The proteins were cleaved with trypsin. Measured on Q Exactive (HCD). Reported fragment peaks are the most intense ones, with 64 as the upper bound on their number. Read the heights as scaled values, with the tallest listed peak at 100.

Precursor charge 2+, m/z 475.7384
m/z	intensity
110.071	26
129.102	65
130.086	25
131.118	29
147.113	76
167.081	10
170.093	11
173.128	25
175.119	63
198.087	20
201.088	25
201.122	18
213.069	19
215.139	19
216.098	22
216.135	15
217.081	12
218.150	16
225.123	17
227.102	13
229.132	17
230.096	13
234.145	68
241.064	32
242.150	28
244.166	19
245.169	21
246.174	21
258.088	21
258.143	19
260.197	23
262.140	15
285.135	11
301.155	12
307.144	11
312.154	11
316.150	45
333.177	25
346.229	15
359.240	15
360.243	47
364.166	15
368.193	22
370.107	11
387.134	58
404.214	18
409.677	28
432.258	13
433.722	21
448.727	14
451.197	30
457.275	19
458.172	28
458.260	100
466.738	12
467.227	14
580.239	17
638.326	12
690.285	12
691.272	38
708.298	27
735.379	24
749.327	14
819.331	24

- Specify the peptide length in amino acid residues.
  The peptide is 9 residues long.

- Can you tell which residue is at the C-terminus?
  That is lysine (K).

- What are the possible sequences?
  QSPPHGEAK
How sure: 95%

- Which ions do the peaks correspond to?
  * 110.071 = imm H
* 129.102 = y1-H2O
* 130.086 = y1-NH3
* 147.113 = y1
* 198.087 = b2-H2O
* 201.122 = y2-NH3
* 216.098 = b2
* 218.150 = y2
* 368.193 = y7²⁺
* 404.214 = y4
* 467.227 = precursor-NH3²⁺
* 638.326 = y6
* 735.379 = y7

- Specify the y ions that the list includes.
  y1, y2, y4, y6 and y7.

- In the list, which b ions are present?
  b2.

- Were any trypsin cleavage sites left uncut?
  Zero missed sites.